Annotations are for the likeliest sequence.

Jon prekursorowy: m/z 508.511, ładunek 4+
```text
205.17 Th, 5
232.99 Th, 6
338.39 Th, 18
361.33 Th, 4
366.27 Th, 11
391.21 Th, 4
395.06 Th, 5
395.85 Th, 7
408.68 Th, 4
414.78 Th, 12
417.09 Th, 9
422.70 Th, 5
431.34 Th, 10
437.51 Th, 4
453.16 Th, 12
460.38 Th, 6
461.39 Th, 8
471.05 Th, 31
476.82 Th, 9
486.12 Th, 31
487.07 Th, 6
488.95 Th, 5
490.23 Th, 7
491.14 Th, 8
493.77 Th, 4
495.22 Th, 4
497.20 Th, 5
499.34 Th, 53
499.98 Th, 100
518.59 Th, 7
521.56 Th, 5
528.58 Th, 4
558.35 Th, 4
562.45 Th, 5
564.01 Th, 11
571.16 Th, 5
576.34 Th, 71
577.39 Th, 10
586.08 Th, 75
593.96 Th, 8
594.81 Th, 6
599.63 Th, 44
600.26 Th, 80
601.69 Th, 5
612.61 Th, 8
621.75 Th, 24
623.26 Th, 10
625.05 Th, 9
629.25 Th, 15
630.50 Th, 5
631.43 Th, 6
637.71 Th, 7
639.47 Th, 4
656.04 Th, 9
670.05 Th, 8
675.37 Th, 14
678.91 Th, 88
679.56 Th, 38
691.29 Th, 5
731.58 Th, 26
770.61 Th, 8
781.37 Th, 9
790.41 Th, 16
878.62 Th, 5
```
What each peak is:
678.91 b13^2
586.08 b11^2
576.34 y5
486.12 b14^3
471.05 b9^2
621.75 b12^2
338.39 y6^2
790.41 y7
629.25 b18^3
675.37 y6
453.16 b13^3 or b5-18
431.34 y8^2
577.39 y5 iso1
781.37 y14^2
461.39 y4
878.62 b17^2
Sequence: AKAEADKIITEADVDNAEK, firm, 99%
Modified residues: none
Formula: C85H143N23O34
Calculated monoisotopic mass: 2030.0168 Da
Backbone bonds with an ion: 9 of 18
Neutral mass: 2030.015 Da
Residues whose order the peaks leave open: A1-A5, D6-I9, T10-E11, N16-A17

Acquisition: The study's record names Bathymodiolus thermophilus and Bathymodiolus azoricus. Experimental condition: material: gill tissue. Proteins were subjected to digestion with trypsin. Low-resolution MS/MS; allow 0.5 m/z on fragment masses.